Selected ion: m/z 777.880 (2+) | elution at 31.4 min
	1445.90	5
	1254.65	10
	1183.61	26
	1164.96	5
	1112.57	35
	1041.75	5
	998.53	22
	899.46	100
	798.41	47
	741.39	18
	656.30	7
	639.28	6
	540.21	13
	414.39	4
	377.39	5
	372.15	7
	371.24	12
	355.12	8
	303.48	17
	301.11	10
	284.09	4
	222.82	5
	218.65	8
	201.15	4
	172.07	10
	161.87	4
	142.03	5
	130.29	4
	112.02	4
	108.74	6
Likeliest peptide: GNEAANVTGPSGEPVR 99%
Mods: none
Molecular formula: C63H103N21O25
Monoisotopic mass: 1553.7434 Da
Explained intensity: 80%
Cleavages seen: 9 of 15
Protein: Y-box protein (yps, O46173)
Protein positions: 122-137
Taxon: Drosophila melanogaster
Order not fixed by the main ion series: G1-N2, P10-E13, P14-R16
Annotation:
371.24,y3+
741.39,y7+
798.41,y8+
899.46,y9+
998.53,y10+
1112.57,y11+
1183.61,y12+
1254.65,y13+
172.07,b2+
301.11,b3+
372.15,b4+
656.30,b7+
284.09,b3-NH3+
355.12,b4-NH3+
540.21,b6-NH3+
639.28,b7-NH3+

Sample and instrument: Sample: Drosophila melanogaster. The sample: material: cultured cells; medium: Schneider's Drosophila medium; time: 48 h. The proteins underwent trypsin digestion. Mass spectrometer Q Exactive HF, fragmentation HCD.